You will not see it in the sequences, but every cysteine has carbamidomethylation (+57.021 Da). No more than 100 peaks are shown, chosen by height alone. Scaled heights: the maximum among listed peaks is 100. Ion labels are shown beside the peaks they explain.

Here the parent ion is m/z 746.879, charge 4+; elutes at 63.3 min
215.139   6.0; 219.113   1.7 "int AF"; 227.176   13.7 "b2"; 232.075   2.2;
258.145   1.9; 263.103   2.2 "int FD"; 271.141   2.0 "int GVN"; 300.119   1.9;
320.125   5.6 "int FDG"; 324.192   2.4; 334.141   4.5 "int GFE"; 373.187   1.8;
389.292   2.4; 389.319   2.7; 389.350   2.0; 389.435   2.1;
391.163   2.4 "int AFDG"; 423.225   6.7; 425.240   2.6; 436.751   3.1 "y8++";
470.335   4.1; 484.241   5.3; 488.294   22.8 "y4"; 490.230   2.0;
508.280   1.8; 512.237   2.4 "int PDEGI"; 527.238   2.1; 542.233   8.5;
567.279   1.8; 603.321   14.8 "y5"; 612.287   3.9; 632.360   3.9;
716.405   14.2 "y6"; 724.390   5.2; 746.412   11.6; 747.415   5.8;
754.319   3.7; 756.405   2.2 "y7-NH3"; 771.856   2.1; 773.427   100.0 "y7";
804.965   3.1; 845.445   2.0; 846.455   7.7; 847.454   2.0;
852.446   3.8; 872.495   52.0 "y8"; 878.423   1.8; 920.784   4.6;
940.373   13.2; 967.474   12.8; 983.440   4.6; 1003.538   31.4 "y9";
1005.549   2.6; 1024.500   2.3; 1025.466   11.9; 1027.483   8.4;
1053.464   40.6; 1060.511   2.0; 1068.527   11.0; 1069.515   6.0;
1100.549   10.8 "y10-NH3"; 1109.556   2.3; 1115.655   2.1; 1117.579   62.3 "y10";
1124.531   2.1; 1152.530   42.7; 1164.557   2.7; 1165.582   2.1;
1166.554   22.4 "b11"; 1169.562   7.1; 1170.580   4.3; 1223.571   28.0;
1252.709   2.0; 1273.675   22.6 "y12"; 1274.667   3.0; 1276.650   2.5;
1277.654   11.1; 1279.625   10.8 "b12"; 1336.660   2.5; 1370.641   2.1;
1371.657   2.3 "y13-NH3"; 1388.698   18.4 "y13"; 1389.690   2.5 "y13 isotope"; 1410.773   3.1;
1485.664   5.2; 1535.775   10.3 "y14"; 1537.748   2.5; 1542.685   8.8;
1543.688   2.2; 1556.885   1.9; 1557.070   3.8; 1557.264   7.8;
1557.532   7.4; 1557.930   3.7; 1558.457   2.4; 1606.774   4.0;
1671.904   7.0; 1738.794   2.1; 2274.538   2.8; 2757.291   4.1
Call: IIAGFEHPDEGIVAFDGVNMVGIDANKR (almost certain, 99%)
Modified residues: none; Monoisotopic mass: 2983.4862 Da; Intensity explained: 51%; Cleavages seen: 13 of 27; Stretches of unproven order: A3-G11, V13-A14, G17-V18, A25-R28

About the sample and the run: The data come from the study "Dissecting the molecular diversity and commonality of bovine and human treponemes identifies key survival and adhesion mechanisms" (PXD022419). Experimental condition: organism: Treponema phagedenis; material: cell pellet. Proteolysis: trypsin. Measurements were performed with Q Exactive as the instrument.